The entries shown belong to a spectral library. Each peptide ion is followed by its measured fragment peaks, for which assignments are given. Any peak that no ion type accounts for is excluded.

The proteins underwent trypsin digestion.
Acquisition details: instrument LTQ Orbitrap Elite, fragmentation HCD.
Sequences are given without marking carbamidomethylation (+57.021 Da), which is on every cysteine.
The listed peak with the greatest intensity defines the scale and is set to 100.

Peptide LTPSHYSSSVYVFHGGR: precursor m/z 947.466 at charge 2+
187.1436  4.3% "a2"
215.1396  5.3% "b2"
289.1631  6.6% "y3"
322.1540  5.5% "int PSH"
426.2208  8.0% "y4"
536.2875  4.4% "b5"
573.2886  13.6% "y5"
672.3580  9.9% "y6"
681.3455  5.2% "b6-18"
699.3420  5.0% "b6"
748.3626  20.9% "y13^2"
791.8877  7.4% "y14^2"
831.4029  9.0% "y15-18^2"
831.8945  6.7% "b15^2"
835.4125  10.4% "y7"
840.4012  100.0% "y15^2"
882.4188  9.3% "y16-17^2"
890.9245  9.2% "y16^2"
934.5005  5.0% "y8"
938.4669  28.8% "p-18^2"
938.9564  22.3% "p-17^2"
960.4337  8.1% "b9"
1021.5186  8.8% "y9"
1108.5541  12.0% "y10"
1195.5880  40.7% "y11"
1358.6488  34.4% "y12"
1495.7163  6.0% "y13"
1582.7609  5.5% "y14"
1679.8002  4.9% "y15"
Chance of being right: 99%

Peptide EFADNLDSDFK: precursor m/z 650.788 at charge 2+
120.0812  100.0% "immonium F"
129.1024  79.4% "y1-18"
130.0867  17.4% "y1-17"
147.1131  53.6% "y1"
228.1351  15.9% "int NL"
249.1248  92.0% "a2"
259.1089  18.4% "b2-18"
277.1186  24.3% "b2"
294.1808  56.8% "y2"
330.1451  14.9% "b3-18"
409.2039  11.4% "y3"
445.1729  14.3% "b4-18"
496.2419  30.6% "y4"
593.2676  17.8% "y5-18"
611.2681  92.9% "y5"
724.3577  35.6% "y6"
821.3624  12.9% "y7-17"
838.3988  40.3% "y7"
936.4009  16.1% "y8-17"
953.4224  49.5% "y8"
1024.4700  63.8% "y9"
Chance of being right: 99%

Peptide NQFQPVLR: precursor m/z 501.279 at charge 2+
120.0811  24.4% "immonium F"
175.1195  15.1% "y1"
226.0824  24.8% "b2-17"
243.1087  33.4% "b2"
288.2039  4.6% "y2"
390.1782  13.3% "b3"
467.2975  6.9% "y4-17"
484.3251  91.5% "y4"
595.3580  11.7% "y5-17"
612.3816  36.2% "y5"
759.4519  100.0% "y6"
870.4871  4.5% "y7-17"
Chance of being right: 99%

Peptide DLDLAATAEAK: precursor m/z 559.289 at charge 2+
129.1027  19.8% "y1-18"
147.1130  11.2% "y1"
201.1240  100.0% "a2"
218.1509  10.1% "y2"
229.1183  39.2% "b2"
344.1462  35.5% "b3"
519.2737  13.5% "y5"
590.3163  24.5% "y6"
661.3547  54.6% "y7"
774.4399  15.9% "y8"
889.4545  57.8% "y9"
Chance of being right: 99%